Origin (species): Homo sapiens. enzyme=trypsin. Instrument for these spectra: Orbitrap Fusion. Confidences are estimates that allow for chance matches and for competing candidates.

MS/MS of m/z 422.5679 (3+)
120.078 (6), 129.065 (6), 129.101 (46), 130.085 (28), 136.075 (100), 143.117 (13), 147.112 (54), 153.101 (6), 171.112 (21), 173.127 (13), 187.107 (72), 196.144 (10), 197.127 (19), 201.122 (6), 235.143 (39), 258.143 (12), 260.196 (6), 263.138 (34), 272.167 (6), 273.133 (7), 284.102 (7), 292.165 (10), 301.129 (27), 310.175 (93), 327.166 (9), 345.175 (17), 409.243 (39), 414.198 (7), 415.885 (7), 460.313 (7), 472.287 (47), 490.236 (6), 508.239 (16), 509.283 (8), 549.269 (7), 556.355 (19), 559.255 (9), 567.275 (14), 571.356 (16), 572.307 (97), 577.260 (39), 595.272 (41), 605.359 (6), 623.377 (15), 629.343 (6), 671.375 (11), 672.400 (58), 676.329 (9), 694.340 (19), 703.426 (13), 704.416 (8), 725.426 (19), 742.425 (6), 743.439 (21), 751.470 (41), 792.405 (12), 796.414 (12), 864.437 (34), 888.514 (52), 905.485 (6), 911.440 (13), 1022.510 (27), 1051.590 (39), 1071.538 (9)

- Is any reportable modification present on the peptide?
  The answer is no.

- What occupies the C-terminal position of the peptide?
  K = lysine.

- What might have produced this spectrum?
  1. DVYHKYSLIK (very high)

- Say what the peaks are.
  129.101: y1-H2O
130.085: y1-NH3
136.075: imm Y
147.112: y1
187.107: a2
260.196: y2
460.313: y4
605.359: y5-H2O
623.377: y5
751.470: y6
888.514: y7
1051.590: y8

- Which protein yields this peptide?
  Protein S100-A8 (S100A8, P05109), residues 14 to 23.